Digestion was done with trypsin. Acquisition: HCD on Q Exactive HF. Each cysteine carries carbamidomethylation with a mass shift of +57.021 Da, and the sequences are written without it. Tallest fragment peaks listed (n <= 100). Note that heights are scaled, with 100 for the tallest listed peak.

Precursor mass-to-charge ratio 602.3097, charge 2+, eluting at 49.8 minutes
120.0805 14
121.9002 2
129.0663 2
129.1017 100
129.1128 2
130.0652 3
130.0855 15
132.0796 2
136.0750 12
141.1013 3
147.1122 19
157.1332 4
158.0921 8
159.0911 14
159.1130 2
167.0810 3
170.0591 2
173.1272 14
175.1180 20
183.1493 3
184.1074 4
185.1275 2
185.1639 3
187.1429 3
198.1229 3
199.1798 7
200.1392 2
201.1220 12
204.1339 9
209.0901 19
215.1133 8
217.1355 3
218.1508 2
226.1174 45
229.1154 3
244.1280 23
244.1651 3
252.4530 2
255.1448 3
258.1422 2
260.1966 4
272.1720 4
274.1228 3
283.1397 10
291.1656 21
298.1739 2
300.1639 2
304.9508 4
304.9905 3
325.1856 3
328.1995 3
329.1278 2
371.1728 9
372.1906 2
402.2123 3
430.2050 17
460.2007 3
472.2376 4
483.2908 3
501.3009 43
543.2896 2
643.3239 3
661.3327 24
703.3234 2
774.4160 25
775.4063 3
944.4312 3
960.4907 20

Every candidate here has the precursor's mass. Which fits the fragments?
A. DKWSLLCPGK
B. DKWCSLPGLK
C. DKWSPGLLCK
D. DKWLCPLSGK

D
Matched b and y ions by option: 6 for A, 7 for B, 5 for C and 11 for D.

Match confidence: 0.99
Peak identities:
* 129.1017 = y1-H2O
* 130.0855 = y1-NH3
* 147.1122 = y1
* 159.0911 = W immonium
* 173.1272 = int. LS-CO
* 201.1220 = int. LS
* 204.1339 = y2
* 226.1174 = b2-H2O
* 244.1280 = b2
* 258.1422 = int. LSG
* 274.1228 = int. LC
* 291.1656 = y3
* 298.1739 = int. PLS
* 371.1728 = int. LCP
* 402.2123 = a3
* 430.2050 = b3
* 460.2007 = int. WLC
* 472.2376 = y8-NH3^2+
* 483.2908 = y5-H2O
* 501.3009 = y5
* 543.2896 = b4
* 643.3239 = y6-H2O
* 661.3327 = y6
* 703.3234 = b5
* 774.4160 = y7
* 960.4907 = y8